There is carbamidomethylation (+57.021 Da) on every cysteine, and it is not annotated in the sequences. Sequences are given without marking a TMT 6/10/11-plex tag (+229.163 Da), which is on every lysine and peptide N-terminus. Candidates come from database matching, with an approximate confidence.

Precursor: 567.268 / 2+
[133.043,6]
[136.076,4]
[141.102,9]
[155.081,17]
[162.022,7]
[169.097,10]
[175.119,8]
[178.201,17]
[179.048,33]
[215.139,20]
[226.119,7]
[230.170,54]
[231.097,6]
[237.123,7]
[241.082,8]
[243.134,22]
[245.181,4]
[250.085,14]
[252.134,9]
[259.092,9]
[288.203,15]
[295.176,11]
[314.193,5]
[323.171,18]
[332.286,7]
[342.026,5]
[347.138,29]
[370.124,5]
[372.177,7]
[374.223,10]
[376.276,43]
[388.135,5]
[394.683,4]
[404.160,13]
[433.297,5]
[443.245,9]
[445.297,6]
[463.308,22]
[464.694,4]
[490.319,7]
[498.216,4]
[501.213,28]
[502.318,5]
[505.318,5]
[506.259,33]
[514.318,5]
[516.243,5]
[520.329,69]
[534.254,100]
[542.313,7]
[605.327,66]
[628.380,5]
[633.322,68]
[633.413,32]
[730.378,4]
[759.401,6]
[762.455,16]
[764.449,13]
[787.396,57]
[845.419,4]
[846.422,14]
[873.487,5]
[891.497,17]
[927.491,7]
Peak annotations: 534.254 (b3), 633.322 (b4), 605.327 (a4), 787.396 (b6), 230.170 (tag ion), 179.048 (y1), 506.259 (a3), 347.138 (y3), 501.213 (y5), 323.171 (internal-PGPA), 250.085 (y2), 404.160 (y4), 374.223 (b2), 252.134 (internal-PGP), 226.119 (internal-GPA), 759.401 (a6), 133.043 (immonium C(cam)), 516.243 (b3-H2O), 730.378 (b5)
Likeliest peptide: GSCVPGPAC
Probability correct: 0.99
Mods: only the fixed ones | Molecular formula: C43[13C]4H77N12[15N]O15S2 | Explained intensity: 52% | Bond coverage: 7 of 8 | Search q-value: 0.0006 | From protein: Isoleucine--tRNA ligase, cytoplasmic (Iars1, Q8BU30) | Observed mass: 1132.521 Da | Peptide ends: one end was not made by the enzyme | Order not fixed by the main ion series: G1-S2

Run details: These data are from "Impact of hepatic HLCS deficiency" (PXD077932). This one is from Mus musculus. Study of how liver-specific loss of the biotin ligase Hlcs, which removes all biotin-dependent carboxylation, changes the liver proteome. Livers of 24 h fasted Hlcs floxed mice injected with eGFP (control) or iCre virus were pooled in one TMT 10-plex set and fractionated into 24 fractions. Experimental condition: run type: fraction series; material: liver; genotype: Hlcs floxed; time: 24 h fasted; tmt mix: eGFP-injected control and iCre-injected Hlcs liver knockout; fraction: 11. The digestion used trypsin. These are HCD spectra acquired on Orbitrap Fusion Lumos.